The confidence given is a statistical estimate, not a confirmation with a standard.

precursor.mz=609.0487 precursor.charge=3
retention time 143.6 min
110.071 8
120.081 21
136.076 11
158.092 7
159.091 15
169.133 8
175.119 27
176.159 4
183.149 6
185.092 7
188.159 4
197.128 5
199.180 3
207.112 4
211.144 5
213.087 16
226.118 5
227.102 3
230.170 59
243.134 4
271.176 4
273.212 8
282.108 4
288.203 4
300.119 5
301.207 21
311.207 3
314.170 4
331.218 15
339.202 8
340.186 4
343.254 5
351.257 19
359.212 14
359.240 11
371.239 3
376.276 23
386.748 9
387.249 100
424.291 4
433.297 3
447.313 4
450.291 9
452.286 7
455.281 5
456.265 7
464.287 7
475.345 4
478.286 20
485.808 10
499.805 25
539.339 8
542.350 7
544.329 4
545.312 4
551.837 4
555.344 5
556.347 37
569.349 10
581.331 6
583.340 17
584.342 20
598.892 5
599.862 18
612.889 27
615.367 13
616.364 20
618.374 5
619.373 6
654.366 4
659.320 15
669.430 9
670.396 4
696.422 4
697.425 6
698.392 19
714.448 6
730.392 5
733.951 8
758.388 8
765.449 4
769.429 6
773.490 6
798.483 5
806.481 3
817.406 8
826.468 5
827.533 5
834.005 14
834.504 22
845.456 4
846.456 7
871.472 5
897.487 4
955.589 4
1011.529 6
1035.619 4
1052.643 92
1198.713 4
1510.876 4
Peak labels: {"y1-17": 158.092, "y1": 175.119, "int(PGA)": 226.118, "intact tag": 230.170, "y2-17": 271.176, "a1": 273.212, "y2": 288.203, "b1": 301.207, "int(LEA)": 314.170, "int(PGAL)": 339.202, "y3": 359.240, "b3(2+)": 387.249, "int(PGALL)": 452.286, "b5-18(2+)": 455.281, "b5(2+)": 464.287, "b6(2+)": 499.805, "b7(2+)": 556.347, "y11(2+)": 584.342, "b8(2+)": 612.889, "b9(2+)": 669.430, "y6-17": 697.425, "y6": 714.448, "b10(2+)": 733.951, "b3": 773.490, "y7": 827.533, "y9": 955.589, "y10-17": 1035.619, "y10": 1052.643}
Hits:
* [TMT6plex]-AK[TMT6plex]DPGALLLEALR, probability 0.99
PTMs: a TMT 6/10/11-plex tag on the N-terminus and a TMT 6/10/11-plex tag on K2 | Chemical formula: C77[13C]8H147N19[15N]2O22 | Calculated monoisotopic mass: 1824.1239 Da | Precursor error: +0.2 ppm

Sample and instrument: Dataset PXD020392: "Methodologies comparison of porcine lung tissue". The sample analysed here came from Sus scrofa domesticus. The sample: material: lung tissue; tmt mix: control and hydrogen sulfide inhalation lung samples; fraction: fraction 4. The peptides result from digestion with trypsin. The measurements used Orbitrap Fusion Lumos as the mass spectrometer and HCD for fragmentation.